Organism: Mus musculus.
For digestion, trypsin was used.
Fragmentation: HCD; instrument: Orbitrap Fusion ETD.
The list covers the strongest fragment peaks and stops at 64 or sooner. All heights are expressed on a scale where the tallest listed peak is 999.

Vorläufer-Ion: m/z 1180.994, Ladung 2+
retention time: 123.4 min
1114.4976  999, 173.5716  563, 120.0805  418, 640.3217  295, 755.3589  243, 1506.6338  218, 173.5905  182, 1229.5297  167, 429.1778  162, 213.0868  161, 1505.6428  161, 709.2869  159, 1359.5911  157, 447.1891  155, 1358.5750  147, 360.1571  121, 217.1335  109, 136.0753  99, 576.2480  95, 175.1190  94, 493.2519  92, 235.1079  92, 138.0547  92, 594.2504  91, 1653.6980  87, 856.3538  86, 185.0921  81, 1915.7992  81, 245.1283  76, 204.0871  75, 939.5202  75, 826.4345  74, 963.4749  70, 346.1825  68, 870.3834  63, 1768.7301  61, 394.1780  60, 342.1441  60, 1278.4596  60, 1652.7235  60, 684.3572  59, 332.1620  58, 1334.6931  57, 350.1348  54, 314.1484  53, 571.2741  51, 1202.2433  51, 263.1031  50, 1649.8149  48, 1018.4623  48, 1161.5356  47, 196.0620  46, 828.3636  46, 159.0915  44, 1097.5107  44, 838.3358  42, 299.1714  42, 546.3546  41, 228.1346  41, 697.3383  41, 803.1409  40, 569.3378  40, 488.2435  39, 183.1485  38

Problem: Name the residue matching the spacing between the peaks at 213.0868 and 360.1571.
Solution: The difference is 147.0703, which corresponds to phenylalanine (F), residue mass 147.0684.

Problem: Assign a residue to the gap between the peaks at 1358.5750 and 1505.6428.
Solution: Taking the difference yields 147.0678, in agreement with phenylalanine (F), residue mass 147.0684.

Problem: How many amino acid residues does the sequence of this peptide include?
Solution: Length: 19 residues.

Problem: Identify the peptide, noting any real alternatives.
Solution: DPFSFDFFEDPFDDFFGNR
Assignment confidence: 0.99

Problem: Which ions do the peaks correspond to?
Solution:
| m/z | ion |
|---|---|
| 120.0805 | immonium F |
| 175.1190 | y(1) |
| 185.0921 | a(2) |
| 213.0868 | b(2) |
| 217.1335 | internal-PF-CO |
| 235.1079 | internal-FS |
| 245.1283 | internal-PF |
| 263.1031 | internal-FD |
| 332.1620 | a(3) |
| 342.1441 | b(3)-H2O |
| 346.1825 | y(3) |
| 350.1348 | internal-SFD |
| 360.1571 | b(3) |
| 429.1778 | b(4)-H2O |
| 447.1891 | b(4) |
| 493.2519 | y(4) |
| 576.2480 | b(5)-H2O |
| 594.2504 | b(5) |
| 640.3217 | y(5) |
| 709.2869 | b(6) |
| 755.3589 | y(6) |
| 828.3636 | a(7) |
| 838.3358 | b(7)-H2O |
| 856.3538 | b(7) |
| 870.3834 | y(7) |
| 1114.4976 | y(9) |
| 1229.5297 | y(10) |
| 1358.5750 | y(11) |
| 1505.6428 | y(12) |
| 1506.6338 | y(12) isotope |
| 1652.7235 | y(13) |

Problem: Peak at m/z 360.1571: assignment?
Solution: You are looking at b(3) at m/z 360.1571, which corresponds to the first 3 residues (DPF), charge 1+.

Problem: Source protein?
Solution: DnaJ homolog subfamily B member 6 (Dnajb6, O54946), residues 109 to 127.

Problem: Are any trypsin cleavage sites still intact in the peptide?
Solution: No site was missed.

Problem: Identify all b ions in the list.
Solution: b2, b3, b4, b5, b6 and b7.